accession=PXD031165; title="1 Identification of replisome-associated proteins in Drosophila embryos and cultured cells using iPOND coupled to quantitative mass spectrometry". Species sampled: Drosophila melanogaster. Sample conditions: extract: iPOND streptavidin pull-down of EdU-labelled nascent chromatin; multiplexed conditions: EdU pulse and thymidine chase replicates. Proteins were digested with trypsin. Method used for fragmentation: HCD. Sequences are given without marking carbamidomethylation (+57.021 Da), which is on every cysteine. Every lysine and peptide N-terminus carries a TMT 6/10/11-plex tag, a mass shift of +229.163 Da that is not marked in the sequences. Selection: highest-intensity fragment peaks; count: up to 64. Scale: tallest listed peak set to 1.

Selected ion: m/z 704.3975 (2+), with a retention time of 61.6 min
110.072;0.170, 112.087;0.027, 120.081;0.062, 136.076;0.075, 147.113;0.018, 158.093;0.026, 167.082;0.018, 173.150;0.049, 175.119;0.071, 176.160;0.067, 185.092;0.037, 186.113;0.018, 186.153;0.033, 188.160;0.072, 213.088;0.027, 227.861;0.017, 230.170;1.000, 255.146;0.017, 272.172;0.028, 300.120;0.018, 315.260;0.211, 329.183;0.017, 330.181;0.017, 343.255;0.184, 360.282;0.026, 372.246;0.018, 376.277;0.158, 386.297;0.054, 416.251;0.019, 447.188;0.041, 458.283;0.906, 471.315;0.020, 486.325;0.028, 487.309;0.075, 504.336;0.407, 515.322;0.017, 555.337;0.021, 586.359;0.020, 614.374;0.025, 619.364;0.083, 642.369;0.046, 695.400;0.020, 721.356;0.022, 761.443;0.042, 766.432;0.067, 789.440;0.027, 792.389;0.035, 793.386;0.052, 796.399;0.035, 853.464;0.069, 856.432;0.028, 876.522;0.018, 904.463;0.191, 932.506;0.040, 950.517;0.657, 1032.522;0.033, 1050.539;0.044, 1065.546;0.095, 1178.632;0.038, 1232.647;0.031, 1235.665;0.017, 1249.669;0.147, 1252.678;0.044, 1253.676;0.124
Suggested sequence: IDPSFDQK
Match confidence: high
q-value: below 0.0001 | Measured neutral mass: 1406.780 Da | Residues the ladder does not order: none
Labelled peaks:
110.072;0.170 unassigned, 112.087;0.027 unassigned, 120.081;0.062 imm. F, 136.076;0.075 unassigned, 147.113;0.018 unassigned, 158.093;0.026 unassigned, 167.082;0.018 internal-PS-H2O, 173.150;0.049 unassigned, 175.119;0.071 unassigned, 176.160;0.067 unassigned, 185.092;0.037 internal-PS, 186.113;0.018 unassigned, 186.153;0.033 unassigned, 188.160;0.072 unassigned, 213.088;0.027 internal-DP, 227.861;0.017 unassigned, 230.170;1.000 cleaved tag, 255.146;0.017 unassigned, 272.172;0.028 unassigned, 300.120;0.018 internal-DPS, 315.260;0.211 a1, 329.183;0.017 unassigned, 330.181;0.017 unassigned, 343.255;0.184 b1, 360.282;0.026 unassigned, 372.246;0.018 unassigned, 376.277;0.158 y1, 386.297;0.054 unassigned, 416.251;0.019 unassigned, 447.188;0.041 internal-DPSF, 458.283;0.906 b2, 471.315;0.020 unassigned, 486.325;0.028 y2-H2O, 487.309;0.075 y2-NH3, 504.336;0.407 y2, 515.322;0.017 unassigned, 555.337;0.021 b3, 586.359;0.020 unassigned, 614.374;0.025 a4, 619.364;0.083 y3, 642.369;0.046 b4, 695.400;0.020 precursor-H2O^2+, 721.356;0.022 unassigned, 761.443;0.042 a5, 766.432;0.067 y4, 789.440;0.027 b5, 792.389;0.035 unassigned, 793.386;0.052 unassigned, 796.399;0.035 unassigned, 853.464;0.069 y5, 856.432;0.028 unassigned, 876.522;0.018 unassigned, 904.463;0.191 b6, 932.506;0.040 y6-H2O, 950.517;0.657 y6, 1032.522;0.033 b7, 1050.539;0.044 unassigned, 1065.546;0.095 y7, 1178.632;0.038 unassigned, 1232.647;0.031 unassigned, 1235.665;0.017 unassigned, 1249.669;0.147 unassigned, 1252.678;0.044 unassigned, 1253.676;0.124 unassigned